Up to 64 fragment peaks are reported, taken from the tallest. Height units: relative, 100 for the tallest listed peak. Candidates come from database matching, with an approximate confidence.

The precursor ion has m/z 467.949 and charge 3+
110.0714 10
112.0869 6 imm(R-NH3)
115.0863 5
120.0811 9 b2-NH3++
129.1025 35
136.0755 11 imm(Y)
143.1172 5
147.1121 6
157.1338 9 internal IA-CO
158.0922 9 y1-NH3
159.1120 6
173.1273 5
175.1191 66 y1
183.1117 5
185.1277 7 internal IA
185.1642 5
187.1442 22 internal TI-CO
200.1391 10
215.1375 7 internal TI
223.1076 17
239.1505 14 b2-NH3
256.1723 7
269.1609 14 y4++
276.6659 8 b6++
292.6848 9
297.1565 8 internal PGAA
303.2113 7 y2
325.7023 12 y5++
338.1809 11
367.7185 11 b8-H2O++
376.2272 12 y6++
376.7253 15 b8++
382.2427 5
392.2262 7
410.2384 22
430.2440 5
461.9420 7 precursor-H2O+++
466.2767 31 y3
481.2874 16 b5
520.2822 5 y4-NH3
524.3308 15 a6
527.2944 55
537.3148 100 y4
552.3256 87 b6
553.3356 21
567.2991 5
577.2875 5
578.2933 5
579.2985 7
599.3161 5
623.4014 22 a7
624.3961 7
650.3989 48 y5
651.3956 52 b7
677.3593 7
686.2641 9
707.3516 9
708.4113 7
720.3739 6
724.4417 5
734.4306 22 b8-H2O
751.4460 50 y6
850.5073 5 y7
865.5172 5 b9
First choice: VRPGAAVTIAYKR
Est. probability: 99%
Competing matches: -
PTMs: none; Elemental formula: C63H108N20O16; Matched intensity: 69%; Backbone bonds with an ion: 8 of 12; Protein's organism: Frankia alni; Precursor neutral mass: 1400.825 Da

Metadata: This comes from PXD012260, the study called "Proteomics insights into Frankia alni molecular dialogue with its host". The biological source of the sample is Frankia alni ACN14a. Proteomic profiling of the nitrogen-fixing actinobacterium Frankia alni ACN14a to define proteins involved in its molecular dialogue with its actinorhizal plant host. Experimental condition: strain: ACN14a. Proteolytic enzyme: trypsin. Note that the instrument was Q Exactive.